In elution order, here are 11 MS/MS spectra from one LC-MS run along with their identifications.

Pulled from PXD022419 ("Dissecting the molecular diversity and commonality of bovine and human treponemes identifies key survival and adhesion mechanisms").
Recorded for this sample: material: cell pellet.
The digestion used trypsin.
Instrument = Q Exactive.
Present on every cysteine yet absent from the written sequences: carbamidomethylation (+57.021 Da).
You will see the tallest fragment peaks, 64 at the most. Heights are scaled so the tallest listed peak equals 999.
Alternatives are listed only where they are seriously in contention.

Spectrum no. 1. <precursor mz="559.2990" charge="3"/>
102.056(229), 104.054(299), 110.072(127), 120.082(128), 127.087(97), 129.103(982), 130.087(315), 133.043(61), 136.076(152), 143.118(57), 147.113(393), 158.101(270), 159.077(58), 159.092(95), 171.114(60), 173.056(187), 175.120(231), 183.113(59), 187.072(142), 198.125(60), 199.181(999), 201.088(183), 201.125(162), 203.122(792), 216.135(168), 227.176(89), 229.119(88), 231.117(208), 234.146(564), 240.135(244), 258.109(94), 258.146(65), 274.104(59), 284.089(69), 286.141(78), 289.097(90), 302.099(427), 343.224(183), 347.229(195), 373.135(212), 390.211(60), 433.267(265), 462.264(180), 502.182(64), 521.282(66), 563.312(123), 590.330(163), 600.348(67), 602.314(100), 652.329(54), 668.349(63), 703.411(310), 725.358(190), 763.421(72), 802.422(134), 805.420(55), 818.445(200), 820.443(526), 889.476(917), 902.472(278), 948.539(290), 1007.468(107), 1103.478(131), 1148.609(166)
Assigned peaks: y1 +K 147.113; y2 +S 234.146; y3 +L 347.229; y7 763.421; y8 +G 820.443; y9 +K 948.539; y11 +AE 1148.609; y14^2+ +DGE 725.358; b2 +II 227.176; y1-H2O 129.103; y1-NH3 130.087; y2-H2O 216.135; a2 199.181; internal GSL-H2O 240.135; internal GEA 258.109; internal GSL 258.146; internal DGE-H2O 284.089; internal IDG 286.141; internal DGE 302.099; internal DGEA 373.135; immonium E 102.056
Match: IIDGEAEKGSLTDLSK - high, 99%
Formula: C71H122N18O28
Precursor mass error: +4.5 ppm
Explained intensity: 47%
Residues whose order the peaks leave open: D3-E5, A6-E7, S10-D13

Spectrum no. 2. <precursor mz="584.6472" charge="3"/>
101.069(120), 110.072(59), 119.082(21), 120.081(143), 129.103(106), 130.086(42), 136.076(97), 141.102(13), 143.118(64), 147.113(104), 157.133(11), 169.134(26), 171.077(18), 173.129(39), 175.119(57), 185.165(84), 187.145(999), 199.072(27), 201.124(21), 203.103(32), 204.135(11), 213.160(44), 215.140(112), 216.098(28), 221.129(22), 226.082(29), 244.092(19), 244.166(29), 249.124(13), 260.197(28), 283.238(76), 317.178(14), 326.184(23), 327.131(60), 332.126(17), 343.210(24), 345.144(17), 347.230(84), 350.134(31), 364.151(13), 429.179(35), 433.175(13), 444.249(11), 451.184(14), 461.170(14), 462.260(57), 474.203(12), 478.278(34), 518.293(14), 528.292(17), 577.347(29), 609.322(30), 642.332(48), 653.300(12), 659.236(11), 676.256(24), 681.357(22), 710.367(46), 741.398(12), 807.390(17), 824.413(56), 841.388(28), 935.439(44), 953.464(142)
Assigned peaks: y1 +R 175.119; y3 +PA 343.210; y5 +GQ 528.292; y6 +N 642.332; y7 +V 741.398; b5 478.278; b6 +V 577.347; y3-NH3 326.184; immonium H 110.072; immonium F 120.081
Match: VHGIAVFADTVNGQPAR - fairly high, 90%
Formula: C77H122N24O23
Precursor mass error: +4.7 ppm
Explained intensity: 13%
Residues whose order the peaks leave open: V1-A5, F7-T10, G13-Q14, P15-A16
Further peaks fit a co-eluting peptide: TIENTFDSIK/2 at m/z 584.30, with y1 147.113; b2 215.140; y2 260.197; y3 347.230; y4 462.260; y5 609.322; y7 824.413; y8 953.464

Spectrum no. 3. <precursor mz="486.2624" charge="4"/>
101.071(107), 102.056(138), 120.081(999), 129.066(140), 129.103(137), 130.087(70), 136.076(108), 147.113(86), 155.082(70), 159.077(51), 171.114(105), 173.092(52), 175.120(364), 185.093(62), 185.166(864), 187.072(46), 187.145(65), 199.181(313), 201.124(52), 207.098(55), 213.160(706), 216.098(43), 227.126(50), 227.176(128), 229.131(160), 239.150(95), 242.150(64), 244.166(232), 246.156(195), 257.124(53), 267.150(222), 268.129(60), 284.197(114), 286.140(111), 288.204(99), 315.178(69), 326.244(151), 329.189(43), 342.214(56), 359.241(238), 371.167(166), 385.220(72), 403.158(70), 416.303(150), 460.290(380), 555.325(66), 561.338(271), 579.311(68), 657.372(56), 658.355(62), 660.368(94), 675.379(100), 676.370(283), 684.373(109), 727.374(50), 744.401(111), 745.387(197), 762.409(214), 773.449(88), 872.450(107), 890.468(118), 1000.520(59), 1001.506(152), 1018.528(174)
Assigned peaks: y1 +K 147.113; y3 +IR 416.303; y5 +ED 660.368; y6 +L 773.449; b3 +VRE 385.220; b5 +IG 555.325; b6 +E 684.373; y1-H2O 129.103; y1-NH3 130.087; b2-NH3 239.150; immonium E 102.056
Match: VREIGEAEGDLLEDIRK - fairly high, 90%
Formula: C82H140N24O30
Precursor mass error: +1.9 ppm
Explained intensity: 11%
Residues whose order the peaks leave open: V1-E3, I4-G5, A7-L11, E13-D14, I15-R16
Further peaks fit a co-eluting peptide: IVLLGAGASNTTIAR/3 at m/z 486.29, with y1 175.120; b2 213.160; y2 246.156; b3 326.244; y3 359.241; y4 460.290; y5 561.338; y6 675.379; y7 762.409; y9 890.468; y11 1018.528

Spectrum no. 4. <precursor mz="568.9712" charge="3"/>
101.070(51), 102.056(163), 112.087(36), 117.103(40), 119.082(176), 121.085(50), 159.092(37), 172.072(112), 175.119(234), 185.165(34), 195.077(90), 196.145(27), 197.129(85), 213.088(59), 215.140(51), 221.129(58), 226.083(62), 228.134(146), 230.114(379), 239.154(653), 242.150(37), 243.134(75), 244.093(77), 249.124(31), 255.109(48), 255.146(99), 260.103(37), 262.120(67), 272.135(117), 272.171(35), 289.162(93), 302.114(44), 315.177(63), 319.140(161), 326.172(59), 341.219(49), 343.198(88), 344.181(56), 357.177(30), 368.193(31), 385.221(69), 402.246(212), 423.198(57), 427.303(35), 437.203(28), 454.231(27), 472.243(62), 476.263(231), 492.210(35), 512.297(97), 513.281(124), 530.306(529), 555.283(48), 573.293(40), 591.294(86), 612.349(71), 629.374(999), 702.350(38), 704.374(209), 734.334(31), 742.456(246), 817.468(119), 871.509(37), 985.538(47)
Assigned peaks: y1 +R 175.119; y2 +N 289.162; y3 +L 402.246; y4 +Q 530.306; y5 +V 629.374; y6 +I 742.456; y7 +E 871.509; y8 +N 985.538; b2 +TQ 230.114; b3 +L 343.198; b4 +E 472.243; b5 +T 573.293; y2-NH3 272.135; y3-NH3 385.221; y4-H2O 512.297; y4-NH3 513.281; y5-NH3 612.349; b2-NH3 213.088; b3-NH3 326.172; b4-H2O 454.231; b5-H2O 555.283; b6-H2O 702.350; internal LE-CO 215.140; internal TF-CO 221.129; internal NE-H2O 226.083; internal VQ 228.134; internal QL 242.150; internal LE 243.134; internal NE 244.093; internal TF 249.124; internal FN 262.120; internal IVQ 341.219; internal LET 344.181; internal NEI 357.177; internal ETFN 492.210; immonium Q 101.070; immonium E 102.056; immonium R-NH3 112.087
Match: TQLETFNEIVQLNR - high, 99%
Formula: C74H121N21O25
Precursor mass error: +4.4 ppm
Explained intensity: 64%
Residues whose order the peaks leave open: T1-Q2

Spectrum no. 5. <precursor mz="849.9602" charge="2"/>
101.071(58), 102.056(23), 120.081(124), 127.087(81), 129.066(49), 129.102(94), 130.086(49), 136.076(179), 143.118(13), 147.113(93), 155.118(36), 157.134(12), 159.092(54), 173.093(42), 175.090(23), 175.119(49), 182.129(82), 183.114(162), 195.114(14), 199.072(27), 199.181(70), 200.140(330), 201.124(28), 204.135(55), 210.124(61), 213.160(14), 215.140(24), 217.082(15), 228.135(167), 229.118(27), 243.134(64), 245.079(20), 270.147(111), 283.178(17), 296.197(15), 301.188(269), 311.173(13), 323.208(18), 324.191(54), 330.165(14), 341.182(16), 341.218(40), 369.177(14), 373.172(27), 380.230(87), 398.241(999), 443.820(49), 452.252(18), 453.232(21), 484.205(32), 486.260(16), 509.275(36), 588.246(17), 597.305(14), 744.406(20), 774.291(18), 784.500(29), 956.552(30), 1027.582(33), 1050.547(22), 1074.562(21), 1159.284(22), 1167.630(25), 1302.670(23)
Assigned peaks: y1 +K 147.113; y2 +G 204.135; y3 +P 301.188; y4 +P 398.241; y7 +FAQ 744.406; b2 +QV 228.135; b3 +L 341.218; y1-H2O 129.102; y1-NH3 130.086; y3-H2O 283.178; y4-H2O 380.230; y5-NH3 509.275; b2-H2O 210.124; b3-H2O 323.208; b3-NH3 324.191; b4-H2O 452.252; b4-NH3 453.232; a1 101.071; a2 200.140; internal PP 195.114; internal ES-H2O 199.072; internal ID-CO 201.124; internal VL 213.160; internal LE-CO 215.140; internal ES 217.082; internal ID 229.118; internal LE 243.134; internal LES 330.165; internal SGID 373.172; immonium E 102.056; immonium F 120.081
Match: QVLESGIDIFAQPPGK - fairly high, 90%
Formula: C77H123N19O24
Precursor mass error: +4.1 ppm
Explained intensity: 67%
Residues whose order the peaks leave open: Q1-V2, E4-I9, F10-Q12

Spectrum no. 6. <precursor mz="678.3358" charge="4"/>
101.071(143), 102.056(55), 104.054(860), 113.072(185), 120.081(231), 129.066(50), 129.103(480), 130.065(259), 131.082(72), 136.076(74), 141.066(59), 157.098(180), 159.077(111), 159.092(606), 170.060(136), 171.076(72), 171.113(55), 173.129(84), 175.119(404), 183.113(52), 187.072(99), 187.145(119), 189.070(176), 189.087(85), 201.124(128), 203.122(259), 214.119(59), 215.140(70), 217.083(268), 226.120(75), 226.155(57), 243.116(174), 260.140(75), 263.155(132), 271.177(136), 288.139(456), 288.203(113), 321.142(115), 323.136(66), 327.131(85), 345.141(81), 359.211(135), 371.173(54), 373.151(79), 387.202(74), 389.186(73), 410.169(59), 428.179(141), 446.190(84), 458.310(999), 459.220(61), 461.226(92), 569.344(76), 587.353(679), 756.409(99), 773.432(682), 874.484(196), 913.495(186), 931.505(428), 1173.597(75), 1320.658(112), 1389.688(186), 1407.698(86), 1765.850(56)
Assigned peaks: y1 +R 175.119; y2 +I 288.203; y4 +GI 458.310; y5 +E 587.353; y6 +W 773.432; y7 +T 874.484; y8 +G 931.505; y10 +NQ 1173.597; y11 +F 1320.658; y12 +S 1407.698; y15 +DDK 1765.850; b2 +VG 157.098; b3 +M 288.139; b4 +V 387.202; y2-NH3 271.177; y5-H2O 569.344; y6-NH3 756.409; y8-H2O 913.495; y12-H2O 1389.688; a2 129.103; a3 260.140; a4 359.211; internal AG 129.066; internal GT-CO 131.082; internal GT-H2O 141.066; internal GT 159.077; internal GI 171.113; internal VT-CO 173.129; internal VT-H2O 183.113; internal DA 187.072; internal TI-CO 187.145; internal GM 189.070; internal TD-CO 189.087; internal VT 201.124; internal TI 215.140; internal TD 217.083; internal TDAG 345.141; internal WEG 373.151; internal GMVT 389.186; internal DDKS 446.190; immonium Q 101.071; immonium E 102.056; immonium M 104.054; immonium F 120.081; immonium W 159.092
Match: VGMVTDAGTIDDKSFNQGTWEGIIR - high, 99%
Formula: C117H184N32O40S
Precursor mass error: +2.7 ppm
Explained intensity: 82%
Residues whose order the peaks leave open: V1-G2, T5-I10, D11-K13, N16-Q17, G22-I23

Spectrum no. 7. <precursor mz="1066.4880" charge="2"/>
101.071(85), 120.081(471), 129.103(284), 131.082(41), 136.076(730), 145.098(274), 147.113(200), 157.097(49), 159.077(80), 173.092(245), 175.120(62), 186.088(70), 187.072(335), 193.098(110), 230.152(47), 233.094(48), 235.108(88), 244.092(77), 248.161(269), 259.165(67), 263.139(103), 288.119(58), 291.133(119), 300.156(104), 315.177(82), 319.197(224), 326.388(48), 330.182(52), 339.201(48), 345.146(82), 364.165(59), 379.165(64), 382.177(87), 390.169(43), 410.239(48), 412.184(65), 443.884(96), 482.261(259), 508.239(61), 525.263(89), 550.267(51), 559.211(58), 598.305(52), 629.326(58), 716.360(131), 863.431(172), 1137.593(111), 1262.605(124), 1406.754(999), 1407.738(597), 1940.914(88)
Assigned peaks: y1 +K 147.113; y2 +T 248.161; y3 +A 319.197; y4 +Y 482.261; y5 +F 629.326; y6 +S 716.360; y7 +F 863.431; y12 1262.605; b2 +TA 173.092; b3 +D 288.119; y1-H2O 129.103; y2-H2O 230.152; a2 145.098; internal GT-CO 131.082; internal GV 157.097; internal GT 159.077; internal AD 187.072; internal FS 235.108; internal ADG 244.092; internal FSF-H2O 364.165; internal FSF 382.177; immonium F 120.081; immonium Y 136.076
Match: TADGYGGTFGDAGVFSFYATK - high, 99%
Formula: C98H134N22O32
Precursor mass error: +3.7 ppm
Explained intensity: 55%
Residues whose order the peaks leave open: T1-A2, G4-F9, G10-V14

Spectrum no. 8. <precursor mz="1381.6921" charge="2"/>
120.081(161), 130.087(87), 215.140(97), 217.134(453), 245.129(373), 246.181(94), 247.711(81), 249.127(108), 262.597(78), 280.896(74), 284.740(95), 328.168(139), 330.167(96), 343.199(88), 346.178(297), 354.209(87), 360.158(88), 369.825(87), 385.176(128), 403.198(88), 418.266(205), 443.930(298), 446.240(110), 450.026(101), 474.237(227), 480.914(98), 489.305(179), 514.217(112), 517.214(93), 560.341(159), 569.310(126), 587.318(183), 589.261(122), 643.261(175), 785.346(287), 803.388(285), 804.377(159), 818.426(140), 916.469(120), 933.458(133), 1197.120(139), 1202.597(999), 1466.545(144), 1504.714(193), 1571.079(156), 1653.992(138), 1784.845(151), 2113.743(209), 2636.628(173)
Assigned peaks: y2 +VK 246.181; y4 +AT 418.266; y5 +A 489.305; y6 +A 560.341; y8 +EE 818.426; y9 +D 933.458; y12 +PAT 1202.597; b2 +TL 215.140; b3 +D 330.167; b8 803.388; b9 +L 916.469; y1-NH3 130.087; internal PFT-H2O 328.168; internal TGAL 343.199; internal PFT 346.178; internal DPF 360.158; internal PFTG 403.198; internal PFTGA 474.237; internal PATDE 514.217; internal PFTGAL 587.318; internal PATDEE 643.261; immonium F 120.081
Match: TLDPFTGALTEITAEPATDEEAAATVK - fairly high, 90%
Formula: C120H192N28O46
Precursor mass error: +5.5 ppm
Explained intensity: 49%
Residues whose order the peaks leave open: T1-L2, P4-A8, T10-E15, P16-T18, A24-T25, V26-K27

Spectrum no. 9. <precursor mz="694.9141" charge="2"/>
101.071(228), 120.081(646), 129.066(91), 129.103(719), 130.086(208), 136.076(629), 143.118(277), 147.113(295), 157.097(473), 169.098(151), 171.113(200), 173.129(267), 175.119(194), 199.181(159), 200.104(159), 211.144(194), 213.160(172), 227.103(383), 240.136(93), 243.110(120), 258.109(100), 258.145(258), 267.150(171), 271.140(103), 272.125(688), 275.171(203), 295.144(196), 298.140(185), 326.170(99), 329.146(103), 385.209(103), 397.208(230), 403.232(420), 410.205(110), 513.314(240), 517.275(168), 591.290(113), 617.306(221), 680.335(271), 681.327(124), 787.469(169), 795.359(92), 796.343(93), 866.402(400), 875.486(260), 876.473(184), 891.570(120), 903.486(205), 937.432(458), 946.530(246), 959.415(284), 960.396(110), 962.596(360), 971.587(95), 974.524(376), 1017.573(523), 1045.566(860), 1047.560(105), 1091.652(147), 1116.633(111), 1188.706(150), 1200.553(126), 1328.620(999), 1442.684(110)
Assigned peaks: y1 +R 175.119; y7 891.570; y8 +A 962.596; y9 +E 1091.652; y10 +P 1188.706; a2 173.129; immonium Y 136.076
Match: TVPEAYLTLLLR - fairly high, 90%
Formula: C65H109N15O18
Precursor mass error: +4.4 ppm
Explained intensity: 11%
Residues whose order the peaks leave open: T1-V2, Y6-L11

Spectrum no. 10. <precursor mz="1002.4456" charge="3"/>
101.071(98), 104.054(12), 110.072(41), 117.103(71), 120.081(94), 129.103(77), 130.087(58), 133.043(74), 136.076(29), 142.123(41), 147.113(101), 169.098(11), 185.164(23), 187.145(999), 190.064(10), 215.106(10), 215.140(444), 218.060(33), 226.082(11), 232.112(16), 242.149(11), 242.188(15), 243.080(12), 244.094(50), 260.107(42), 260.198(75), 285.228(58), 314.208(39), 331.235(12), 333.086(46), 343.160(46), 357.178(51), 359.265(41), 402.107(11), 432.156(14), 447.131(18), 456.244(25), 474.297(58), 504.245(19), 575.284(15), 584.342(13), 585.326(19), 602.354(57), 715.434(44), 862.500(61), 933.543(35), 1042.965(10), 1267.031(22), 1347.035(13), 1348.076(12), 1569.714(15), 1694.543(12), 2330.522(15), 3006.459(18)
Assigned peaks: y1 +K 147.113; y2 +L 260.198; y3 +V 359.265; y4 +D 474.297; y5 +Q 602.354; y6 +I 715.434; y7 +F 862.500; y8 +A 933.543; y13 1569.714; b2 +TI 215.140; b3 +V 314.208; y1-H2O 129.103; y1-NH3 130.087; y2-H2O 242.188; y5-H2O 584.342; y5-NH3 585.326; a2 187.145; internal CG-CO 190.064; internal CG 218.060; internal VC-CO 232.112; internal IQ 242.149; internal QD 244.094; internal VC 260.107; internal CGD 333.086; internal QDV 343.160; internal IQD 357.178; internal VCGD 432.156; internal CGDN 447.131; internal IQDV 456.244; internal FIQD 504.245; immonium Q 101.071; immonium M 104.054; immonium H 110.072; immonium F 120.081; immonium C(cam) 133.043; immonium Y 136.076
Match: TIVCGDNYFNDHTDECMAFIQDVLK - fairly high, 90%
Formula: C129H193N33O44S3
Precursor mass error: +3.6 ppm
Explained intensity: 88%
Residues whose order the peaks leave open: T1-I2, C4-H12, T13-M17

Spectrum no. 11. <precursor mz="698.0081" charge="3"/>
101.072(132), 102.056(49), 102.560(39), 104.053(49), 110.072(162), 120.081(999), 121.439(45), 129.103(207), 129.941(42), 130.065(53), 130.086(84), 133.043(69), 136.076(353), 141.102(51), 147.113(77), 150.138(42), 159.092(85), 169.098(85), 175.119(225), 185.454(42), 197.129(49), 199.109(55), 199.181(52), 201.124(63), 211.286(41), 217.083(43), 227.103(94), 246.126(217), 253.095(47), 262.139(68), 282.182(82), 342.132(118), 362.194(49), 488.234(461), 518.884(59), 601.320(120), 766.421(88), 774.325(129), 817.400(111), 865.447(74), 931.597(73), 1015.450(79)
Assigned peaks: y1 +K 147.113; y2 +D 262.139; y4 +PE 488.234; y5 +L 601.320; y7 +TD 817.400; b6 774.325; b8 +IQ 1015.450; y1-H2O 129.103; y1-NH3 130.086; internal PE-CO 199.109; internal TD 217.083; internal PE 227.103; internal PED 342.132; immonium Q 101.072; immonium E 102.056; immonium M 104.053; immonium H 110.072; immonium F 120.081
Match: MTQHEFIQFLTDLPEDK - fairly high, 90%
Formula: C94H142N22O30S
Precursor mass error: +2.0 ppm
Explained intensity: 60%
Residues whose order the peaks leave open: M1-F6, I7-Q8, F9-L10, T11-D12, P14-E15